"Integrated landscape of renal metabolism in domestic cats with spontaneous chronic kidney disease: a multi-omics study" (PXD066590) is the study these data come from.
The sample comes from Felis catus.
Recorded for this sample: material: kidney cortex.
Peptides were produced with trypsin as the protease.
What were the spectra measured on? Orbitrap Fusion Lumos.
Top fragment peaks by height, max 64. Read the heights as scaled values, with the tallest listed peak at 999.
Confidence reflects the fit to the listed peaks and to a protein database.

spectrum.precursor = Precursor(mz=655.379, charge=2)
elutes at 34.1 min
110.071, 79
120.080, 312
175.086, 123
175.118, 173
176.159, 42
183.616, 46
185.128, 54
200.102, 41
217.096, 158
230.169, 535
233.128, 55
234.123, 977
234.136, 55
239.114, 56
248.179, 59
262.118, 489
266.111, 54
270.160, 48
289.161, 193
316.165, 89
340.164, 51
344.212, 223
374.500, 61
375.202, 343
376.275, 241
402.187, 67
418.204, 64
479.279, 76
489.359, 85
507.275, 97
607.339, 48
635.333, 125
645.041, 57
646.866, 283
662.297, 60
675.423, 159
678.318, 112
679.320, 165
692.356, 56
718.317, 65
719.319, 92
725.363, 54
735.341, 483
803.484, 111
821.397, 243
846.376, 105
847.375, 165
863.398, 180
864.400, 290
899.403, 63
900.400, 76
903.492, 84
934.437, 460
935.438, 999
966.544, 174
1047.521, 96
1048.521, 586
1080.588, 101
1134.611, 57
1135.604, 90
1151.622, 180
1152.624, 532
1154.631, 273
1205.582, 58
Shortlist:
  (+229.16)-NYQGELK(+229.16) - very high, 99%
Elemental formula: C53[13C]8H98N12[15N]2O17
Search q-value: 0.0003
Protein match: Elongation factor G, mitochondrial (GFM1, A0ABI7WXX5)
Protein's organism: Felis catus
Peak identities: 376.28 y1 | 489.36 y2 | 675.42 y4 | 803.48 y5 | 966.54 y6 | 344.21 b1 | 507.28 b2 | 635.33 b3 | 692.36 b4 | 821.40 b5 | 479.28 a2 | 607.34 a3 | 646.87 p-NH3++ | 230.17 cleaved tag